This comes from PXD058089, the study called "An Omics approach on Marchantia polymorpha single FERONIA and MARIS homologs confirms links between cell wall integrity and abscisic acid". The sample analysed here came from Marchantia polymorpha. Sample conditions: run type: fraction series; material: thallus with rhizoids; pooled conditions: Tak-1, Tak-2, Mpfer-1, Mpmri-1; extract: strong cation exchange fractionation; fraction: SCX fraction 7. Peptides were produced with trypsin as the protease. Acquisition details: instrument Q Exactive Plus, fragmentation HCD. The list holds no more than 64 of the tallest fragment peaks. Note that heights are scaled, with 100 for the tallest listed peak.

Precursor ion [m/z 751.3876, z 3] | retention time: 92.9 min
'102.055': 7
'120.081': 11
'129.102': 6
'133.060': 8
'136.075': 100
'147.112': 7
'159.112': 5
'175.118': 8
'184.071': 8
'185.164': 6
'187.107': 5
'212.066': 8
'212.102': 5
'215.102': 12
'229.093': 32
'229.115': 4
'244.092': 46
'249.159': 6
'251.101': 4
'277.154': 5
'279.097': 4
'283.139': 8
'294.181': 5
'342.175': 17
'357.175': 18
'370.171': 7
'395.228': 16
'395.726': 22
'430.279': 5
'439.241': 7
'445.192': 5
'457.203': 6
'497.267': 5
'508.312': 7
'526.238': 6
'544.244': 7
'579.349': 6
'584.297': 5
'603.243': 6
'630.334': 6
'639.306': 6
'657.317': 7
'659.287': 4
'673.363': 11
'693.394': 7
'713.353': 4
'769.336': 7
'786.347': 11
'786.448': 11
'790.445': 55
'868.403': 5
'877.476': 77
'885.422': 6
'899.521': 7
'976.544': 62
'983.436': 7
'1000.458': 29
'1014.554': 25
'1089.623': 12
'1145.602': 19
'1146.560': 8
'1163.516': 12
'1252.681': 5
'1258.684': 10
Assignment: NNIDSLEVDYLVSPNALTFK
P(correct): 99%
PTMs: none | Molecular formula: C101H158N24O34 | Calculated monoisotopic mass: 2251.1372 Da | Precursor mass error: +1.7 ppm | Matched intensity: 71% | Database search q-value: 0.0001 | Protein: NAD-dependent epimerase/dehydratase domain-containing protein (AXG93_392s1180, A0A176WRN6) | Location: 333-352 | Precursor neutral mass: 2251.141 Da | Order not shown by the fragments: S5-L6, E7-V8
Peaks accounted for:
136.075,immonium Y
877.476,y(8)+
976.544,y(9)+
790.445,y(7)+
229.093,b(2)+
1000.458,b(9)+
395.726,y(7)++
342.175,b(3)+
395.228,y(3)+
215.102,internal VD
1163.516,b(10)+
1089.623,y(10)+
120.081,immonium F
212.066,b(2)-NH3+
283.139,internal PNA
147.112,y(1)+
102.055,immonium E
508.312,y(4)+
657.317,b(6)+
439.241,y(8)++
693.394,y(6)+
983.436,b(9)-NH3+
370.171,internal SPNA
769.336,b(7)-NH3+
457.203,b(4)+
639.306,b(6)-H2O+
885.422,b(8)+
129.102,y(1)-H2O+
579.349,y(5)+
212.102,internal PN
1252.681,y(11)+
445.192,internal DSLE
868.403,b(8)-NH3+
277.154,y(2)-NH3+
294.181,y(2)+
159.112,internal VS-CO
187.107,internal VS
251.101,internal DY-CO
279.097,internal DY